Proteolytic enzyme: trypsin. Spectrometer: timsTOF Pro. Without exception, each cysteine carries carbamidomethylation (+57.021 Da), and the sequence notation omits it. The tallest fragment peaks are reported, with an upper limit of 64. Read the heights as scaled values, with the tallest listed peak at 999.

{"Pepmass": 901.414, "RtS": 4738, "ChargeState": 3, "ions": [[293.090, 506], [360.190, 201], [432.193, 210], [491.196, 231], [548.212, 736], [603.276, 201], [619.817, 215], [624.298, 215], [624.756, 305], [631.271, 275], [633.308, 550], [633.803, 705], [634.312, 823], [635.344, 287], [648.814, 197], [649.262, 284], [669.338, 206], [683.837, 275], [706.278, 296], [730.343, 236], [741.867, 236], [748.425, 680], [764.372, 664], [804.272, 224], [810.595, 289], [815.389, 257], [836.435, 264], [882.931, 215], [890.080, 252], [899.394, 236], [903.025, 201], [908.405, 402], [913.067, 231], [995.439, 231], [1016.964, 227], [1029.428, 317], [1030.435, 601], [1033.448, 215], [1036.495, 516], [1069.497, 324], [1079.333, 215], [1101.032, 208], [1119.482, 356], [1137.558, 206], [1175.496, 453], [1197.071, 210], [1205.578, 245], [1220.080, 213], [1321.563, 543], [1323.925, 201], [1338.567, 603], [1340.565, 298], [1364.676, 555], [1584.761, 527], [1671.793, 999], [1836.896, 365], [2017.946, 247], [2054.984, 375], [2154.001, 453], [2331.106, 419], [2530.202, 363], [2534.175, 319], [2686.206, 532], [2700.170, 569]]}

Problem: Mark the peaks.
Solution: 1671.793 b14, 548.212 y5, 748.425 b6, 764.372 b12 2+, 1338.567 y13, 1364.676 b11, 633.308 b10 2+, 1584.761 b13, 293.090 y2, 1175.496 y12, 1069.497 b19-NH3 2+, 706.278 y7, 635.344 b5, 649.262 y6, 1205.578 b22 2+, 491.196 y4, 624.298 b10-H2O 2+, 1197.071 b22-NH3 2+

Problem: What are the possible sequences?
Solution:
#1 KEYLTLCEVEVYGSPLDGTGPTCN: high

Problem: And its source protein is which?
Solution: Si:ch211-215k15.4 (LOC110514368, A0A8C7VCQ3, Oncorhynchus mykiss), residues 328 to 351; the same sequence is also encoded elsewhere (other genes: 5).

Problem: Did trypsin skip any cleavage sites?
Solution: No cut occurred after K1, so the count is 1.

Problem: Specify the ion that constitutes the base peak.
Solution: At m/z 1671.793 the ion is b14, which denotes the first 14 residues (KEYLTLCEVEVYGS), charge 1+.